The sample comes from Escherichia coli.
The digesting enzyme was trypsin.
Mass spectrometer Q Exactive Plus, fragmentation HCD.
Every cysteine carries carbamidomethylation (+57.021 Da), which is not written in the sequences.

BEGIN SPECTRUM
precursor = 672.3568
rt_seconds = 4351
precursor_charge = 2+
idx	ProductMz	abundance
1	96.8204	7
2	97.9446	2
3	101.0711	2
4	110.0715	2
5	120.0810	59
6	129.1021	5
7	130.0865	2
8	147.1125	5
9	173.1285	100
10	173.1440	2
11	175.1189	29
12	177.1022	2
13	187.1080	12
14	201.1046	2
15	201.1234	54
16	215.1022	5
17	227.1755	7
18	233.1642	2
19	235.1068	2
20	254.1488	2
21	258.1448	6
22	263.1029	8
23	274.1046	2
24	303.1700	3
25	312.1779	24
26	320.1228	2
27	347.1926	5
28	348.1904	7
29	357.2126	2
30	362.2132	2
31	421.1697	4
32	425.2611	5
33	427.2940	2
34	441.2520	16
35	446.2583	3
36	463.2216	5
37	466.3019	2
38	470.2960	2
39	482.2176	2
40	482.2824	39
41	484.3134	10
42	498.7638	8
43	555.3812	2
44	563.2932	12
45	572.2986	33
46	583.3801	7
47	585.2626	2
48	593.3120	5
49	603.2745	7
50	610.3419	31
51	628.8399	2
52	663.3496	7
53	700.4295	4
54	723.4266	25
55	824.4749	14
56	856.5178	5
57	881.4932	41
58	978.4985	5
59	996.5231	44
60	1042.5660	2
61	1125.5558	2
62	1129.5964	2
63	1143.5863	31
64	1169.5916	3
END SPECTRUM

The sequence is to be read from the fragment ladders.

The precursor has m/z 672.3568 and charge 2+, which gives a neutral mass of 1342.699 Da.

y ions: C-terminus first, starting mass water plus a proton (19.018):
y1 175.1189: +156.1011 = R
y2 312.1779: +137.0590 = H
y3 425.2611: +113.0832 = L/I
y4 482.2824: +57.0213 = G
y5 610.3419: +128.0595 = Q
y6 723.4266: +113.0847 = L/I
y7 824.4749: +101.0483 = T
y8 881.4932: +57.0183 = G
y9 996.5231: +115.0299 = D
y10 1143.5863: +147.0632 = F
End of the y ladder to MH+: 200.12 = a gap that could be L/I + S, or T + V

b ladder from the N-terminus, baseline proton = 1.007:
b2 201.1234: +200.1161 = a gap that could be L/I + S, or T + V
b3 348.1904: +147.0670 = F
b4 463.2216: +115.0312 = D
b? 1169.5916: +706.3700 = a gap, left open
MH+ - H2O - last b ion: 156.10 = R

That gives [200.1161 Da]FDGTLQGLHR; these steps do not settle the rest. Leu and Ile weigh the same, so both are written L.

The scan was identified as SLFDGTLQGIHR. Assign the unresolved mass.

- SL: calculated 200.116, observed 200.1161
Its calculated mass is 1342.699 Da, and the precursor gives 1342.699.

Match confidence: near certain, 99%
Fragment annotation: immonium Q = 101.0711, immonium H = 110.0715, immonium F = 120.0810, a2 = 173.1285, y1 = 175.1189, b2 = 201.1234, int. FD-CO = 235.1068, int. FD = 263.1029, int. DGT = 274.1046, y2 = 312.1779, int. FDG = 320.1228, b3 = 348.1904, y6 2+ = 362.2132, int. FDGT = 421.1697, y3 = 425.2611, y8 2+ = 441.2520, b4 = 463.2216, y4 = 482.2824, y9 2+ = 498.7638, y10-H2O 2+ = 563.2932, y10 2+ = 572.2986, y5-NH3 = 593.3120, b6-H2O = 603.2745, y5 = 610.3419, y11 2+ = 628.8399, p-H2O 2+ = 663.3496, y6 = 723.4266, y7 = 824.4749, y8 = 881.4932, y9 = 996.5231, y10 = 1143.5863, b11 = 1169.5916